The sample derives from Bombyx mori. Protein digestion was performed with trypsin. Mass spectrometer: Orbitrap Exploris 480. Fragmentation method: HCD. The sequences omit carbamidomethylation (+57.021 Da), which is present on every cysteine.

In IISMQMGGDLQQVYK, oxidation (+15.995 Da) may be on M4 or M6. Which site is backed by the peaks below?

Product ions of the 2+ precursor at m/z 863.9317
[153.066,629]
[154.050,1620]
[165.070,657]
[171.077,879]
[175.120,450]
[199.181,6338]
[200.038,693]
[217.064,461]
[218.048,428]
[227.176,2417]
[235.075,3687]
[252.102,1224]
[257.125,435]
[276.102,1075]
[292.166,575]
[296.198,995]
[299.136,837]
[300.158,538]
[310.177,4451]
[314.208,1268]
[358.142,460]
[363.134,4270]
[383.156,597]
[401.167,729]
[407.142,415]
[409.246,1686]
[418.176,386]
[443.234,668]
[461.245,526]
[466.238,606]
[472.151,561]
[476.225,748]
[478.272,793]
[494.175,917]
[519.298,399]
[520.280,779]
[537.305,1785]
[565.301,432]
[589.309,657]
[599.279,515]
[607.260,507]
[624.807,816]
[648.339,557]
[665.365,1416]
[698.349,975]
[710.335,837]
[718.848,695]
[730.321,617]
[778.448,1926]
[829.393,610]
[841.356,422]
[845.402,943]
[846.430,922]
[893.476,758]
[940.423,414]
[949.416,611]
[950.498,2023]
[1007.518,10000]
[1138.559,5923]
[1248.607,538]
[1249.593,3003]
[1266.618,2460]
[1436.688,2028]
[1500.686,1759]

The fragment evidence, b5 at 589.309, y10 at 1138.559 and y11 at 1266.618, agrees with M4 but not with M6. IISM[Oxidation]QMGGDLQQVYK, with M4 as the site.

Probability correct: 99%
Interpreted peaks: 199.181 (a2) | 217.064 (internal SM[Oxidation]-H2O) | 227.176 (b2) | 235.075 (internal SM[Oxidation]) | 257.125 (internal QQ) | 276.102 (internal M[Oxidation]Q) | 292.166 (y2-H2O) | 296.198 (b3-H2O) | 310.177 (y2) | 314.208 (b3) | 363.134 (internal SM[Oxidation]Q) | 407.142 (internal M[Oxidation]QM) | 409.246 (y3) | 443.234 (b4-H2O) | 461.245 (b4) | 494.175 (internal SM[Oxidation]QM) | 520.280 (y4-NH3) | 537.305 (y4) | 589.309 (b5) | 624.807 (y11-H2O++) | 648.339 (y5-NH3) | 665.365 (y5) | 778.448 (y6) | 893.476 (y7) | 949.416 (b9) | 950.498 (y8) | 1007.518 (y9) | 1138.559 (y10) | 1248.607 (y11-H2O) | 1249.593 (y11-NH3) | 1266.618 (y11) | 1436.688 (y13-CH4SO) | 1500.686 (y13)